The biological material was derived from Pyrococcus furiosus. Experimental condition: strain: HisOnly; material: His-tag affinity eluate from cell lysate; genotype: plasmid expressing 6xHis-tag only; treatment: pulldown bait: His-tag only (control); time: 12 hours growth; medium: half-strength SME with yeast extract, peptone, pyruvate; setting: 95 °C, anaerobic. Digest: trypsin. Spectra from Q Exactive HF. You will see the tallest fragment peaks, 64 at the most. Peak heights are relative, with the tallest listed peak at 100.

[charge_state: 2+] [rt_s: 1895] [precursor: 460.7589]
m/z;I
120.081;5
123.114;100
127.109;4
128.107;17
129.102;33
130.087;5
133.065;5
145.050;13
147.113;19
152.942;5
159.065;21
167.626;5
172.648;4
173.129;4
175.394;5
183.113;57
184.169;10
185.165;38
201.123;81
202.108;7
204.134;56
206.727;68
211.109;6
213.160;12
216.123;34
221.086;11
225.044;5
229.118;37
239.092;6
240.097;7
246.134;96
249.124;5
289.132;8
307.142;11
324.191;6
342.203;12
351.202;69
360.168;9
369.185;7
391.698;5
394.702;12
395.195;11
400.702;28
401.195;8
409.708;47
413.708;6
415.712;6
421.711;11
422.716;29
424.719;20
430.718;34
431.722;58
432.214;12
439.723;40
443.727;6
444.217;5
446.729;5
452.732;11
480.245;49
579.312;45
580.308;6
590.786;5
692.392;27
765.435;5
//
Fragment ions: 201.123 a2 | 351.202 y3 | 204.134 y2 | 480.245 y4 | 579.312 y5 | 229.118 b2 | 129.102 y1-H2O | 692.392 y6 | 147.113 y1 | 342.203 b3 | 211.109 b2-H2O | 324.191 b3-H2O | 120.081 imm(F) | 130.087 y1-NH3
Interpretation: EVLVEFGK (confident)
Modified residues: none
Elemental formula: C43H69N9O13
Theoretical neutral mass: 919.5015 Da
Intensity explained: 32%
Bonds covered: 6 of 7
Taxon: Pyrococcus furiosus
Neutral mass: 919.503 Da